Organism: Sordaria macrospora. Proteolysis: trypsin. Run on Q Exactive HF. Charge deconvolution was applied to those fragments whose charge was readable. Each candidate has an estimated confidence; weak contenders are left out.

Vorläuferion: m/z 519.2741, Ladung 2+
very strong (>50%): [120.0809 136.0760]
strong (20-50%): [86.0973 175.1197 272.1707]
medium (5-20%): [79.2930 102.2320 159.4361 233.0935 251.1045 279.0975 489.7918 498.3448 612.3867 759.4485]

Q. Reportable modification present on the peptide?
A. No reportable modification.

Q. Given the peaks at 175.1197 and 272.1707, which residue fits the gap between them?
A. A difference of 97.0510 is observed; it matches proline (P), residue mass 97.0528.

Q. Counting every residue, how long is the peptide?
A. It has 8 residues.

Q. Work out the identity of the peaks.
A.
immonium L/I 86.10
immonium F 120.08
immonium Y 136.08
y1 175.12
a2 251.10
y2 272.17
b2 279.10
y4 498.34
y5 612.39
y6 759.45

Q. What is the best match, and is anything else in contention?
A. YDFNLIPR
Confidence in the match: very high

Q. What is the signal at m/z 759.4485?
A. That's y6 at m/z 759.4485, in other words the last 6 residues (FNLIPR), charge 1+.

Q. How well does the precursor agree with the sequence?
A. The error is -0.5 ppm relative to the theoretical m/z of 519.2744.

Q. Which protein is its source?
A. non-reducing end alpha-L-arabinofuranosidase (SMACR_03542, A0A8S9A4T6), residues 188 to 195.